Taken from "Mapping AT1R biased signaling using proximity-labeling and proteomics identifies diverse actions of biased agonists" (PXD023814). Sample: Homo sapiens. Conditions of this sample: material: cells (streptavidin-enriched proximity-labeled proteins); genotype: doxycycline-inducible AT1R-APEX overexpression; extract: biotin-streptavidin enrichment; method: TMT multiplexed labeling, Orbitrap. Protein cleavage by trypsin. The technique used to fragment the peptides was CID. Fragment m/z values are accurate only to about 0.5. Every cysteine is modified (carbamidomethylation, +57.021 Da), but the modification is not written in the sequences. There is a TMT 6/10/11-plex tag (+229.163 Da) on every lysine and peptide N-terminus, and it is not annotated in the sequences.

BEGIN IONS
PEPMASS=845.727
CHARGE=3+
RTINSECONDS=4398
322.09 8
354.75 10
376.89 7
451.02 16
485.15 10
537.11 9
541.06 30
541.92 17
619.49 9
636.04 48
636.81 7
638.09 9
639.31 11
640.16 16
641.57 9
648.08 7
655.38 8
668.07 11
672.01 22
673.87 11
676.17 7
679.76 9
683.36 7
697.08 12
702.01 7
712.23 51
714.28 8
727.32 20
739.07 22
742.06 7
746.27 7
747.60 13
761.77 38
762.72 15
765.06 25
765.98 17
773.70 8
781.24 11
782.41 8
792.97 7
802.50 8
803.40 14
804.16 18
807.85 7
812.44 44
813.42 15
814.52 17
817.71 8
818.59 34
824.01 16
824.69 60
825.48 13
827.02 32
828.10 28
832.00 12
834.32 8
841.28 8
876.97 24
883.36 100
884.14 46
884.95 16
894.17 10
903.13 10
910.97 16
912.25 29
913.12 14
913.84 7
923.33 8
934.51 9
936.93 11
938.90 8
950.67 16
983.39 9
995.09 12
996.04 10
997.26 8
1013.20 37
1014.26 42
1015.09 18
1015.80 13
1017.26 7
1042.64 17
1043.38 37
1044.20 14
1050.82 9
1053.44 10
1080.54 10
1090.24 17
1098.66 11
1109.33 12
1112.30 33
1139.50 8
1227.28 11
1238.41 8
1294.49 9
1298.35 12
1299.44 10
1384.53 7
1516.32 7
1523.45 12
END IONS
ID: APSPDWPQEGEVTFENAEM[Oxidation]R - secure, 99%
Source protein: ATP-binding cassette sub-family C member 5 (ABCC5, O15440); Precursor neutral mass: 2534.159 Da
Marked peaks:
y_2+	322.09
y_3+	451.02
b_3+	485.15
y_5+	636.04
b_11++	712.23
y_12++	714.28
b_12++	761.77
y_6+	765.06
b_13-H2O++	803.40
b_13++	812.44
y_14-H2O++	817.71
y_14++	827.02
b_14-H2O++	876.97
b_6+	883.36
y_7-H2O+	894.17
y_7+	912.25
y_7+ isotope	913.12
y_8+	1013.20
b_17++	1043.38
y_9+	1112.30
b_10+	1294.49
y_11+	1298.35
y_11+ isotope	1299.44